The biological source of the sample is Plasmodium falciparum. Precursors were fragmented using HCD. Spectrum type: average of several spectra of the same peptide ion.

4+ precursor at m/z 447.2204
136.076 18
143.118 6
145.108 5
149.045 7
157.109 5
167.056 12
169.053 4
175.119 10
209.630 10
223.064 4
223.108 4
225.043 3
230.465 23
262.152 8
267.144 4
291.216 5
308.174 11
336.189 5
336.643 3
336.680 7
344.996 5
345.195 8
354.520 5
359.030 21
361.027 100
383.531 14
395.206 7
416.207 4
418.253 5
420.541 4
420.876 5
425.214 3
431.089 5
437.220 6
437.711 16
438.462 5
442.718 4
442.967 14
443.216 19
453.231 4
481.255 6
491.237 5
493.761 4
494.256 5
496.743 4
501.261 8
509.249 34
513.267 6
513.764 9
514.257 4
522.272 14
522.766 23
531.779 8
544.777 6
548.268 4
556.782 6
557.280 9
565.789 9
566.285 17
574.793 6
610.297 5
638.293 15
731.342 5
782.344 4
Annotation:
mz,ion
175.119,y1 +R
262.152,y2 +S
418.253,y3 +R
209.630,y3(2+)
267.144,y4(2+) +D
345.195,y5(2+) +R
230.465,y5(3+)
354.520,y9(3+)
574.793,y10(2+) +S
383.531,y10(3+)
308.174,b1 +[+144.1021]-Y
395.206,b2 +S
509.249,b3 +N
638.293,b4 +E
782.344,b6 +SG
157.109,y1-18
336.189,y5-18(2+)
336.680,y5-17(2+)
437.220,y7-18(2+)
437.711,y7-17(2+)
493.761,y8-18(2+)
494.256,y8-17(2+)
522.272,y9-18(2+)
522.766,y9-17(2+)
565.789,y10-18(2+)
566.285,y10-17(2+)
731.342,y13-17(2+)
491.237,b3-18
481.255,a3
610.297,a4
442.718,parent-18(4+)
442.967,parent-17(4+)
136.076,imm. Y
145.108,intact tag
443.216,parent-17(4+)+i
Candidate sequences: {"[+144.1021]-YSNESGLSDRDRSR": "99%"}
Modified residues: an iTRAQ 4-plex tag on the N-terminus | Molecular formula: C68[13C]3H116N25[15N]O28 | Monoisotopic mass: 1784.8523 Da | Explained intensity: 57% | Stretches of unproven order: L7-D9